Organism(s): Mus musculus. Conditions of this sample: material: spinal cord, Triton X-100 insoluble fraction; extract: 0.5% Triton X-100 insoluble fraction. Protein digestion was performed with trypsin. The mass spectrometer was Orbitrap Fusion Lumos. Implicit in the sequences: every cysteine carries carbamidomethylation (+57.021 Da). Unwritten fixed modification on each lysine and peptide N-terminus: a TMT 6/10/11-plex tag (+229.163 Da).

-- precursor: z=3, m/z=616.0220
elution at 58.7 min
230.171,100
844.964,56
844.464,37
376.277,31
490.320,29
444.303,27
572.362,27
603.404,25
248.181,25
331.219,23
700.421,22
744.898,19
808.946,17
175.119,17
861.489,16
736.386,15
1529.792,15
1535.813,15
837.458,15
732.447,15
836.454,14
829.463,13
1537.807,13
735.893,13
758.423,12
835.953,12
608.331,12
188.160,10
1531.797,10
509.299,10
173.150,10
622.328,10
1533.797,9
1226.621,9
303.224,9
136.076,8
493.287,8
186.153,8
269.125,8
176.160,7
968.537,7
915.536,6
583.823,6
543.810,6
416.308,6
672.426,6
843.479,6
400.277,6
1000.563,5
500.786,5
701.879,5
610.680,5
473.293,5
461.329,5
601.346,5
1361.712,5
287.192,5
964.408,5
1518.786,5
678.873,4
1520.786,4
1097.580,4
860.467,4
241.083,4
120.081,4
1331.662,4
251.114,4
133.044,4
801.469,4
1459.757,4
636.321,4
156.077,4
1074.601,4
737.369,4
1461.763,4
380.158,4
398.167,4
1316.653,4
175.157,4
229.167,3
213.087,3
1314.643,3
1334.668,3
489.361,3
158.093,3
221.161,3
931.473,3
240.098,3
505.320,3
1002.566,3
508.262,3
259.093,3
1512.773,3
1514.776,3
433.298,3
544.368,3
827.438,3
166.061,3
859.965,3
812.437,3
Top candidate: TLQQEREELNK
Match confidence: 0.99
Modified residues: only the fixed ones | Calculated monoisotopic mass: 1845.0362 Da | Mass error: +4.3 ppm | Species: Mus musculus | Precursor neutral mass: 1845.044 Da | Residues whose order the peaks leave open: none
Assigned peaks: 376.277 [y1]; 490.320 [y2]; 603.404 [y3]; 732.447 [y4]; 861.489 [y5]; 509.299 [y6^2]; 701.879 [y9^2]; 758.423 [y10^2]; 331.219 [b1]; 444.303 [b2]; 572.362 [b3]; 700.421 [b4]; 829.463 [b5]; 493.287 [b6^2]; 622.328 [b8^2]; 678.873 [b9^2]; 735.893 [b10^2]; 473.293 [y2-NH3]; 843.479 [y5-H2O]; 844.464 [y5-NH3]; 1000.563 [y6-NH3]; 500.786 [y6-NH3^2]; 812.437 [b5-NH3]; 968.537 [b6-NH3]; 1097.580 [b7-NH3]; 1226.621 [b8-NH3]; 303.224 [a1]; 416.308 [a2]; 544.368 [a3]; 672.426 [a4]; 801.469 [a5]; 230.171 [tag ion]